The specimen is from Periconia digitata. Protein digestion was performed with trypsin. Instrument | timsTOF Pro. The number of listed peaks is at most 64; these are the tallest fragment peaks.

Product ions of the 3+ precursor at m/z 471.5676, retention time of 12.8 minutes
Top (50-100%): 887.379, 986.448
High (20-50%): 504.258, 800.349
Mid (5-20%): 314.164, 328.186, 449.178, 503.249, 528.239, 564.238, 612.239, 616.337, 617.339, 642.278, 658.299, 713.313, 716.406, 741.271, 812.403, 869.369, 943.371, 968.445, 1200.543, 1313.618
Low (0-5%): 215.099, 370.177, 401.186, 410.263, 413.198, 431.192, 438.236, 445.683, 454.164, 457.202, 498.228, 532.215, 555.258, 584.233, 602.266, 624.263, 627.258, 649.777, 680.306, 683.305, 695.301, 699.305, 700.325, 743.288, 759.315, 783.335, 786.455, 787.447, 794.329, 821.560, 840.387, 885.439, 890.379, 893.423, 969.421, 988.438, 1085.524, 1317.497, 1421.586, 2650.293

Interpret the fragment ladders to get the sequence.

Precursor: m/z 471.5676; charge: 3+; neutral mass: 1411.681 Da.

For the y series, read from the C-terminus and start from water plus a proton (19.018):
y 528.239: +509.221 = a stretch that the mass alone does not identify
y 642.278: +114.039 = N
y 713.313: +71.035 = A
y 800.349: +87.036 = S
y 887.379: +87.030 = S
y 986.448: +99.069 = V
y 1085.524: +99.076 = V
y 1200.543: +115.019 = D
y 1313.618: +113.075 = L/I
From the last y ion to the intact peptide (MH+): 99.07 = V

Putting the steps together: VLDVVSSAN<gap 509.221>. This is not a full sequence. L stands for leucine or isoleucine, which have the same mass.

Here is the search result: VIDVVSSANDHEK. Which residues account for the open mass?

509.221: DHEK, 509.223 by calculation
Whole peptide: calculated 1411.694 Da, measured 1411.681.

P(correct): 99%
Ion assignments: b3+ 328.186, y4+ 528.239, y5-H2O+ 624.263, y5+ 642.278, y6-H2O+ 695.301, y6+ 713.313, y7-NH3+ 783.335, y7+ 800.349, y8-H2O+ 869.369, y8+ 887.379, y9-H2O+ 968.445, y9-NH3+ 969.421, y9+ 986.448, y10+ 1085.524, y11+ 1200.543, y12+ 1313.618